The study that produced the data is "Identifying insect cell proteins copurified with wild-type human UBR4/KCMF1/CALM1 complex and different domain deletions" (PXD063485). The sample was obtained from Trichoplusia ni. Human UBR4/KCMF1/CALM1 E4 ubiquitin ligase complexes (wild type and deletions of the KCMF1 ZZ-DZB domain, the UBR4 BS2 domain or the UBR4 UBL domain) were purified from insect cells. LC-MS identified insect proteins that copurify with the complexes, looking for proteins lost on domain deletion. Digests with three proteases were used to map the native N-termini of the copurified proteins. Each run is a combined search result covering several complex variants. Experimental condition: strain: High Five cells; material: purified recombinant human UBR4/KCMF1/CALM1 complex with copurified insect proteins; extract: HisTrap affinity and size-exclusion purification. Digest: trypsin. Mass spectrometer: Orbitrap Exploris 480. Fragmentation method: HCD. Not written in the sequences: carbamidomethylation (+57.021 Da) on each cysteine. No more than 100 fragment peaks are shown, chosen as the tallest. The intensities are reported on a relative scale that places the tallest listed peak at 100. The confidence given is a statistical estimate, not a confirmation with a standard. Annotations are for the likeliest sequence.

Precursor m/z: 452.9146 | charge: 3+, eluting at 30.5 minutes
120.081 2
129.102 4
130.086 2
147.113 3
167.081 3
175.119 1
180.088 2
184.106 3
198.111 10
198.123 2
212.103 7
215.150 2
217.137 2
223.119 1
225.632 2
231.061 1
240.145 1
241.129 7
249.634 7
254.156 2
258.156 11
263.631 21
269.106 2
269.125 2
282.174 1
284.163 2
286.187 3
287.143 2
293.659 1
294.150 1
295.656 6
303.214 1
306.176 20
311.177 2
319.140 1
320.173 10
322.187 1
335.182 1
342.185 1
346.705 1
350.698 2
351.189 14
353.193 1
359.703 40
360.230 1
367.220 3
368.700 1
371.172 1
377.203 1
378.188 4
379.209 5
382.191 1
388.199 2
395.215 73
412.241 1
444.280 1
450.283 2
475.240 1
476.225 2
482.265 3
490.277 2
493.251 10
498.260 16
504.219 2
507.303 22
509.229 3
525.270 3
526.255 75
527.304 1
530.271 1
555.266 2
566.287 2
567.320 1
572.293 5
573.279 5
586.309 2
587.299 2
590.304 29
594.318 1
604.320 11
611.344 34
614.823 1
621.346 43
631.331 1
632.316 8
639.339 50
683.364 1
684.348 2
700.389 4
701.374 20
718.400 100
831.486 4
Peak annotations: y1 +K 147.113; y2 +R 303.214; y3 +F 450.283; y4 +G 507.303; y4^2+ 254.156; y5 +N 621.346; y5^2+ 311.177; y6 +P 718.400; y6^2+ 359.703; y7 +L 831.486; b2 +TR 258.156; b3 +H 395.215; b3^2+ 198.111; b4 +M 526.255; b4^2+ 263.631; b5 +L 639.339; b5^2+ 320.173; b6^2+ +P 368.700; y1-H2O 129.102; y1-NH3 130.086; y2-NH3 286.187; y4-NH3 490.277; y5-NH3 604.320; y6-NH3 701.374; y6-NH3^2+ 351.189; b2-H2O 240.145; b2-NH3 241.129; b3-H2O 377.203; b3-NH3 378.188; b4-NH3 509.229; a3 367.220; a4 498.260; a5 611.344; internal PN-CO 184.106; internal PN 212.103; internal HM 269.106; internal PNG 269.125; internal NGF 319.140; internal MLP 342.185; internal HML 382.191; internal NGFR 475.240; internal PNGFR 572.293; imm. F 120.081
Peptide: TRHMLPNGFRK (prob. 0.99)
Modifications: none | Calculated mass: 1355.7245 Da | Error: -1.8 ppm | Bond coverage: 9 of 10 | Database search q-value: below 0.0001 | Taxon: Trichoplusia ni | Observed mass: 1355.722 Da | Order not shown by the fragments: T1-R2